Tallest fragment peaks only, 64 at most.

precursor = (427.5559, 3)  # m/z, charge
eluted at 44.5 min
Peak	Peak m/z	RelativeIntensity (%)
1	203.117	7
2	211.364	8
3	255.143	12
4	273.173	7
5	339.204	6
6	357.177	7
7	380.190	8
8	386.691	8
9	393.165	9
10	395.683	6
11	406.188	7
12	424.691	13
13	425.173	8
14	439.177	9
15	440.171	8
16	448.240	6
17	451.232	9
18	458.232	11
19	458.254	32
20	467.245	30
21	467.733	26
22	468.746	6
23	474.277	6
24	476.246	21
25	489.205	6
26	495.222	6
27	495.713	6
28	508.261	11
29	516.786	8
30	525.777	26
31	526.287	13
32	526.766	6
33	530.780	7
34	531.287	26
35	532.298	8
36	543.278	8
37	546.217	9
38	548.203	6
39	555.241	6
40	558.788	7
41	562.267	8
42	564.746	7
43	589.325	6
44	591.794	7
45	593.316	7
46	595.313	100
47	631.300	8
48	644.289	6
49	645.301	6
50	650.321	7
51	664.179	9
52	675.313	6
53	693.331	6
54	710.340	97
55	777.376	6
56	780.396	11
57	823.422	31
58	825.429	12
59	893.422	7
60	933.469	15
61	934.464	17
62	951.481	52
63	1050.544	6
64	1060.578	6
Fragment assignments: 458.254 [y_3], 595.313 [y_4], 710.340 [y_5], 951.481 [y_7], 476.246 [y_7 2+], 1050.544 [y_8], 525.777 [y_8 2+], 823.422 [b_7], 255.143 [y_2-NH3], 933.469 [y_7-H2O], 934.464 [y_7-NH3], 467.245 [y_7-H2O 2+], 467.733 [y_7-NH3 2+], 357.177 [int QID], 439.177 [int DHW]
Putative peptide: VMVQIDHWPR (prob. 0.99)
Chemical formula: C58H89N17O14S
Intensity explained: 55%
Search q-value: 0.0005
Measured neutral mass: 1279.646 Da

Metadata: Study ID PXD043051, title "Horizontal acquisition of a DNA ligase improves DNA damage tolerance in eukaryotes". Sample organism: Adineta vaga. Recorded for this sample: material: whole animal soluble protein extract. Protease used: trypsin. Mass spectrometer: timsTOF Pro.